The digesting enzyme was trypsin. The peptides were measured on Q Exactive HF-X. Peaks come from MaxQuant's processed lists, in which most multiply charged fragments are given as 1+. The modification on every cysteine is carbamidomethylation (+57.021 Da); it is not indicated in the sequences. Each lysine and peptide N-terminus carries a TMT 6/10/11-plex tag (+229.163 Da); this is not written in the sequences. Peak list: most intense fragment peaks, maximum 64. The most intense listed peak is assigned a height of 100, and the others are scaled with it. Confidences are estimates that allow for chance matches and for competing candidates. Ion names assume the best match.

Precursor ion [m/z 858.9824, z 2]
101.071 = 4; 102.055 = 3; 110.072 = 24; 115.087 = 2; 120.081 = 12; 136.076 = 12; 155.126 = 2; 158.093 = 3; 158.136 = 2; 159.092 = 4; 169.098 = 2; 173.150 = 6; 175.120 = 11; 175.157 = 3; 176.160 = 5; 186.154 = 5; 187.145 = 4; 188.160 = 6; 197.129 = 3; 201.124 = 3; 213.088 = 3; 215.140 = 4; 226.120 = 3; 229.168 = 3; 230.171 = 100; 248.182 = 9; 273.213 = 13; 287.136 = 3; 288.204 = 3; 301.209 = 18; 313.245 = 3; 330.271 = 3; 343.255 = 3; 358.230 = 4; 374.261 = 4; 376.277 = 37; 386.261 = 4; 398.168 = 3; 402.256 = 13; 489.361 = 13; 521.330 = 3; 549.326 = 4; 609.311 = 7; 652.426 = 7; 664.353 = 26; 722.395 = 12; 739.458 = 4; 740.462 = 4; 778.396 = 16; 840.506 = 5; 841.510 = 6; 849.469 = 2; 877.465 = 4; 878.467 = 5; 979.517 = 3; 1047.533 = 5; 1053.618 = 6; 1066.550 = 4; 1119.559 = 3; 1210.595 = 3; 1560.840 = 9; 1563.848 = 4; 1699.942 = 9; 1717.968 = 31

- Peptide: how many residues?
  It has 11 residues.

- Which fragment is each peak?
  376.277 is y1 +K, 489.361 is y2 +L, 652.426 is y3 +Y, 739.458 is y4 +S, 840.506 is y5 +T, 1053.618 is y7 +NV, 301.209 is b1 +A, 402.256 is b2 +T, 549.326 is b3 +F, 664.353 is b4 +D, 778.396 is b5 +N, 877.465 is b6 +V, 1047.533 is b8-H2O, 1210.595 is b9-H2O, 273.213 is a1, 374.261 is a2, 521.330 is a3, 849.469 is a6, 120.081 is immonium F, 136.076 is immonium Y, 230.171 is intact tag

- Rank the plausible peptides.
  #1 ATFDNVTSYLK (0.99)

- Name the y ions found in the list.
  y1, y2, y3, y4, y5 and y7.

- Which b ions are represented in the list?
  b1, b2, b3, b4, b5 and b6.